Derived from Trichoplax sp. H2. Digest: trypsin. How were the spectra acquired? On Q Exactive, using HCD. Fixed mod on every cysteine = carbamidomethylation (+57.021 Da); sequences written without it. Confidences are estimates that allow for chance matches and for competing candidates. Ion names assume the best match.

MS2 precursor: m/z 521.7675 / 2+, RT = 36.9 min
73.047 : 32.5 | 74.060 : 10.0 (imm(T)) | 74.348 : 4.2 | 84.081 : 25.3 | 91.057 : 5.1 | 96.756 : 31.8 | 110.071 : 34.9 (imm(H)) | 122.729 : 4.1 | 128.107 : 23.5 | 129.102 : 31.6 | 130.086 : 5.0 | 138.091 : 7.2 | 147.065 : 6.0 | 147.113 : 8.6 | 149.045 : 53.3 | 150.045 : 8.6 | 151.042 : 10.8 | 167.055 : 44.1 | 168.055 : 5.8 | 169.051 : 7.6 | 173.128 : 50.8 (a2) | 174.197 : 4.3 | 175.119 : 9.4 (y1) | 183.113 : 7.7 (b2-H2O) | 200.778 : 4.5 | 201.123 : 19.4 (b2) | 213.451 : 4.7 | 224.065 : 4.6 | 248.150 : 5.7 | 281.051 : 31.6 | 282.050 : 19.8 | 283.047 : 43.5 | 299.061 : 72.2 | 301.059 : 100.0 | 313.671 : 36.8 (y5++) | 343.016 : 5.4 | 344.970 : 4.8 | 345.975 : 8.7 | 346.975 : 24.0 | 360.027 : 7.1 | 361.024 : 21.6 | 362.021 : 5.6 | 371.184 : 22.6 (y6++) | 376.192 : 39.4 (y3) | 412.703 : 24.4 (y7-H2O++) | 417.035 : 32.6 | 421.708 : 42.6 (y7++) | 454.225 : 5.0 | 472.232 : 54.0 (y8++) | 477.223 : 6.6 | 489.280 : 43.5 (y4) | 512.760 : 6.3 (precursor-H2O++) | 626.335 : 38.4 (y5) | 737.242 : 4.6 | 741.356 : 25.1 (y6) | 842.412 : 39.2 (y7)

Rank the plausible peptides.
{"VTTDHLSNR": "very strong, 99%"}

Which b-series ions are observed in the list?
b2.